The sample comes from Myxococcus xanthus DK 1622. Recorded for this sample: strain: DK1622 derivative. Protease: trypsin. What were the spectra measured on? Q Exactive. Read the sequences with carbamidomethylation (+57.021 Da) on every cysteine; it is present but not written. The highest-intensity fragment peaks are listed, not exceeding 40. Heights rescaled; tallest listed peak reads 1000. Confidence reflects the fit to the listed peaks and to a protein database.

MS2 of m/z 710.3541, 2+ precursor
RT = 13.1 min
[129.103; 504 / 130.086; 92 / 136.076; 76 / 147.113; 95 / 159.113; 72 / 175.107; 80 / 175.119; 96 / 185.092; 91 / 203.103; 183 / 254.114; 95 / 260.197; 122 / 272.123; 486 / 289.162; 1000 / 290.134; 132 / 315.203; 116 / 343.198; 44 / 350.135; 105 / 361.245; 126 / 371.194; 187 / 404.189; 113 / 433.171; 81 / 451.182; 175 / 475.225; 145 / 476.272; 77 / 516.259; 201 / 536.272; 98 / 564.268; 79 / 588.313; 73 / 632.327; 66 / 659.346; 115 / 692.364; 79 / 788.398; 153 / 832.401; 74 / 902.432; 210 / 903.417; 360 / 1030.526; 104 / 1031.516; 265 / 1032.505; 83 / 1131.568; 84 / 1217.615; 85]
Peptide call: TTSVKDEAIAN[+0.9840]NR (prob. 99%)
Mods: deamidation on N11
Formula: C57H98N18O24
Calculated monoisotopic mass: 1418.7001 Da
Bonds covered: 11 of 12
From protein: Isoleucine--tRNA ligase (ileS, Q1CZ22)
Residues: 441-453
Taxon: Myxococcus xanthus
Precursor neutral mass: 1418.694 Da
Assigned peaks:
[129.103; 504 [unknown] / 130.086; 92 [unknown] / 136.076; 76 [unknown] / 147.113; 95 [unknown] / 159.113; 72 [unknown] / 175.107; 80 [a_2] / 175.119; 96 [y_1] / 185.092; 91 [b_2-H2O] / 203.103; 183 [b_2] / 254.114; 95 [unknown] / 260.197; 122 [unknown] / 272.123; 486 [b_3-H2O] / 289.162; 1000 [y_2] / 290.134; 132 [b_3] / 315.203; 116 [internal-SVK] / 343.198; 44 [internal-VKD] / 350.135; 105 [unknown] / 361.245; 126 [unknown] / 371.194; 187 [b_4-H2O] / 404.189; 113 [y_3] / 433.171; 81 [unknown] / 451.182; 175 [unknown] / 475.225; 145 [y_4] / 476.272; 77 [unknown] / 516.259; 201 [y_9++] / 536.272; 98 [unknown] / 564.268; 79 [unknown] / 588.313; 73 [y_5] / 632.327; 66 [b_6] / 659.346; 115 [y_6] / 692.364; 79 [unknown] / 788.398; 153 [y_7] / 832.401; 74 [b_8] / 902.432; 210 [unknown] / 903.417; 360 [y_8] / 1030.526; 104 [unknown] / 1031.516; 265 [y_9] / 1032.505; 83 [unknown] / 1131.568; 84 [b_11] / 1217.615; 85 [y_11]]